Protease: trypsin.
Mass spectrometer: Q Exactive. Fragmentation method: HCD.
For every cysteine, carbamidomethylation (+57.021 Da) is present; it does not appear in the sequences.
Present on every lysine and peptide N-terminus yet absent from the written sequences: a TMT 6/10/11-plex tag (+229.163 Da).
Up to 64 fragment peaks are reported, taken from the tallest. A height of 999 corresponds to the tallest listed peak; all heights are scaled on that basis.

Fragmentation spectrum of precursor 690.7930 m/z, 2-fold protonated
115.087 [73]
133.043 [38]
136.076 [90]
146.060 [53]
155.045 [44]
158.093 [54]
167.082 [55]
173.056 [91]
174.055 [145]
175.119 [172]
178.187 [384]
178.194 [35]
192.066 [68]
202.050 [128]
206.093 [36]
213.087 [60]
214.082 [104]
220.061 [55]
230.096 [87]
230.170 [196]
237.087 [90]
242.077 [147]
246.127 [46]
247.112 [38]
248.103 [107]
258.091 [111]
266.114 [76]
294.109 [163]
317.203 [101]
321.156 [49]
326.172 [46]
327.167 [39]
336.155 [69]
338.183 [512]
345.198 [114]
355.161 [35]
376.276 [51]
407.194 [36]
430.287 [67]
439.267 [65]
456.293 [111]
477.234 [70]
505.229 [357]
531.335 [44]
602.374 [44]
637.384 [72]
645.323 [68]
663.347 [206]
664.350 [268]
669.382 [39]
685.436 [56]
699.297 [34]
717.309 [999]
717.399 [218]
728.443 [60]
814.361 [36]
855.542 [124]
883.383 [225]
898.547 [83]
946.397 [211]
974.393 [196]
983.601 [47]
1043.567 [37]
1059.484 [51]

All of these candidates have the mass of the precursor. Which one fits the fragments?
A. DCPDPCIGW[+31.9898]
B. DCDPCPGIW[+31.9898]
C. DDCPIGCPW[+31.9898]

Selected: A, DCPDPCIGW[+31.9898]. b and y ion matches: 8 for A, 6 for B and 3 for C.

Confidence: high, 90%
Peaks accounted for: 237.087 = y1 | 294.109 = y2 | 407.194 = y3 | 345.198 = b1 | 505.229 = b2 | 717.309 = b4 | 814.361 = b5 | 974.393 = b6 | 699.297 = b4-H2O | 317.203 = a1 | 477.234 = a2 | 946.397 = a6 | 133.043 = immonium C(cam) | 230.170 = intact tag